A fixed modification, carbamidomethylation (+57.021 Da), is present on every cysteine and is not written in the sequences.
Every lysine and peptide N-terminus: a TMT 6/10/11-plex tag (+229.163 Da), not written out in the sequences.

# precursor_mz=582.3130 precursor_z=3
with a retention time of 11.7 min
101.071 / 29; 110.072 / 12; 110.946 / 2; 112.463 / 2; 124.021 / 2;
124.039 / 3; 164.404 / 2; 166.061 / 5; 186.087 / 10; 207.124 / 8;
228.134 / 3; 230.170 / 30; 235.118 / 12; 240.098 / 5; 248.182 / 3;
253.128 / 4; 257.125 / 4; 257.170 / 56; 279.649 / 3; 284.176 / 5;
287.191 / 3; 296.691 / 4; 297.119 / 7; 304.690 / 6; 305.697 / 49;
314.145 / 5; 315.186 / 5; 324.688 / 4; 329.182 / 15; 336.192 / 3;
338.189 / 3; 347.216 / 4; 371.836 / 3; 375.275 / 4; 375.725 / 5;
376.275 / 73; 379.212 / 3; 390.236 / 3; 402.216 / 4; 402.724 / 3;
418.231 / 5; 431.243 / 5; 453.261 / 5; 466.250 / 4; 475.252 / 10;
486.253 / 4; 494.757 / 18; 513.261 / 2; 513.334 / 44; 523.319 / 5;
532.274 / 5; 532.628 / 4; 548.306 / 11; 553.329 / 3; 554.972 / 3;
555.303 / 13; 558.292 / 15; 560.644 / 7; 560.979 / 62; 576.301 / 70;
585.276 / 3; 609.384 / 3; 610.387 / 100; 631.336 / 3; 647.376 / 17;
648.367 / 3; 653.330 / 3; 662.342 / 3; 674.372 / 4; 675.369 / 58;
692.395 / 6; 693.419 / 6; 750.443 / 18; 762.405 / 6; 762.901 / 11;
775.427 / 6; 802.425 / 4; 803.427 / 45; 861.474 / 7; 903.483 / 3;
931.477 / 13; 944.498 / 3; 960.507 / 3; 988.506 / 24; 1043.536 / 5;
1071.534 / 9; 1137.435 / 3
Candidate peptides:
#1 GMGTVQQGM[Oxidation]PHK, probability 99%
Molecular formula: C68[13C]8H127N19[15N]2O21S2
Precursor mass error: +0.3 ppm
Explained intensity: 77%
Cleavages seen: 11 of 11
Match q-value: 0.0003
Protein's organism: Gallus gallus
Precursor neutral mass: 1743.917 Da
Explained peaks: 376.28 is y1 +K; 513.33 is y2 +H; 257.17 is y2++; 610.39 is y3 +P; 305.70 is y3++; 379.21 is y4++ +M[Oxidation]; 287.19 is b1 +G; 418.23 is b2 +M; 475.25 is b3 +G; 576.30 is b4 +T; 675.37 is b5 +V; 803.43 is b6 +Q; 931.48 is b7 +Q; 988.51 is b8 +G; 693.42 is y4-CH4SO; 347.22 is y4-CH4SO++; 750.44 is y5-CH4SO; 558.29 is b4-H2O; 390.24 is a2; 548.31 is a4; 647.38 is a5; 775.43 is a6; 960.51 is a8; 560.98 is p-CH4SO+++; 186.09 is internal QG; 207.12 is internal PH-CO; 228.13 is internal VQ; 235.12 is internal PH; 257.13 is internal QQ; 314.15 is internal QQG; 329.18 is internal TVQ; 101.07 is Q immonium; 110.07 is H immonium; 230.17 is cleaved tag

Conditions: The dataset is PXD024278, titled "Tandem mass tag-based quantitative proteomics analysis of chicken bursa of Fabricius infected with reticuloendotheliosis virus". This sample is of Gallus gallus origin. Digestion: trypsin. Fragmentation was carried out by HCD, with Q Exactive Plus as the instrument.